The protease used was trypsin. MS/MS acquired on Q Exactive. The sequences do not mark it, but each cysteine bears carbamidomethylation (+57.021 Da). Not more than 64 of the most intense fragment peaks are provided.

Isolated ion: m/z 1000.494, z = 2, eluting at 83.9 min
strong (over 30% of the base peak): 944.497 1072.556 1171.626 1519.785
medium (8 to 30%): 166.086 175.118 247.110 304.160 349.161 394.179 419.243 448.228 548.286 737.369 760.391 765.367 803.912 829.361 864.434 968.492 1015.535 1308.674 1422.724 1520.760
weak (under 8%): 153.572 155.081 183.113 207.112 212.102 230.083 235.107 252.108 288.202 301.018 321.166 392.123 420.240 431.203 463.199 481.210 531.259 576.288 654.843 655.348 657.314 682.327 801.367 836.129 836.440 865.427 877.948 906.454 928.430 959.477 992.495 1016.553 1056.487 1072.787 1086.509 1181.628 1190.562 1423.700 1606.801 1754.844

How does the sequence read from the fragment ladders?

The 2+ precursor at m/z 1000.494 corresponds to a neutral mass of 1998.973 Da.

y series from the C-terminal end, starting value H2O + H+ (19.018):
y1 175.118: +156.100 = R
y2 288.202: +113.084 = L/I
y3 419.243: +131.041 = M
y4 548.286: +129.043 = E
y? 944.497: +396.211 = a gap (residues unknown)
y? 1015.535: +71.038 = A
y? 1072.556: +57.021 = G
y? 1171.626: +99.070 = V
y? 1308.674: +137.048 = H
y? 1422.724: +114.050 = N
y? 1519.785: +97.061 = P
y? 1606.801: +87.016 = S
Gap from the last y ion to MH+: 393.18 = a gap (residues unknown)

b series from the N-terminal end, starting value H+ (1.007):
b2 247.110: +246.103 = a gap that fits M(+15.99) + V (order open)
b3 394.179: +147.069 = F
b4 481.210: +87.031 = S
b? 829.361: +348.151 = a gap (residues unknown)
b? 928.430: +99.069 = V
b? 1056.487: +128.057 = a gap that fits Q, or A + G (order open)

So far the sequence reads [246.103]FSPNHVGA[396.211]EMLR, with masses in place of the unread parts. I and L are not distinguished.

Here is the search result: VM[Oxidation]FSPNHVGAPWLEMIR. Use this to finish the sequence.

246.103 Da is VM[Oxidation], whose residues add up to 246.104.
396.211 Da is PWL, whose residues add up to 396.216.
Peptide mass: 1998.981 Da (calculated).

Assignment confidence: almost certain
Interpreted peaks: 175.118 (y1), 288.202 (y2), 419.243 (y3), 548.286 (y4), 944.497 (y7), 1015.535 (y8), 1072.556 (y9), 1171.626 (y10), 1308.674 (y11), 654.843 (y11^2), 1422.724 (y12), 1519.785 (y13), 760.391 (y13^2), 1606.801 (y14), 803.912 (y14^2), 247.110 (b2), 394.179 (b3), 481.210 (b4), 829.361 (b7), 928.430 (b8), 1056.487 (b10), 531.259 (y4-NH3), 183.113 (b2-CH4SO), 463.199 (b4-H2O), 765.367 (b7-CH4SO), 864.434 (b8-CH4SO), 992.495 (b10-CH4SO), 801.367 (a7), 968.492 (p-CH4SO^2), 207.112 (int FS-CO), 212.102 (int PN), 235.107 (int FS), 252.108 (int NH), 349.161 (int PNH), 448.228 (int PNHV), 576.288 (int PNHVGA), 655.348 (y11^2+i)